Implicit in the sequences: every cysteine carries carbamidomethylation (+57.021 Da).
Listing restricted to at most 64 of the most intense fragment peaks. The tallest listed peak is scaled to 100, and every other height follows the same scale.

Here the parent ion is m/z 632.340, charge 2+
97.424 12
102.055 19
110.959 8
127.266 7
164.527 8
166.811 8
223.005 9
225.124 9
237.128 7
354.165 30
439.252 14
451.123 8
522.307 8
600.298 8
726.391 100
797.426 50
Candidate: (pyro)-QLELAGFTVFR
Posterior probability: 99%
PTMs: cyclisation to pyroglutamate on the N-terminus; Calculated mass: 1262.6659 Da; Bonds covered: 5 of 10; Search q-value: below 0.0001; Taxon: Nitrososphaera viennensis; Precursor neutral mass: 1262.665 Da; Order not fixed by the main ion series: Q1-L2, G6-F7, T8-R11
Marked peaks:
- 522.307: y4+
- 726.391: y6+
- 797.426: y7+
- 225.124: b2+
- 354.165: b3+
- 102.055: immonium E

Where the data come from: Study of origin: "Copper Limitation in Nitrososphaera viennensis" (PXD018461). The biological material was derived from Nitrososphaera viennensis EN76. Proteolytic enzyme: trypsin. Acquired on Q Exactive Plus. Note that fragments of known charge are reported as if singly charged.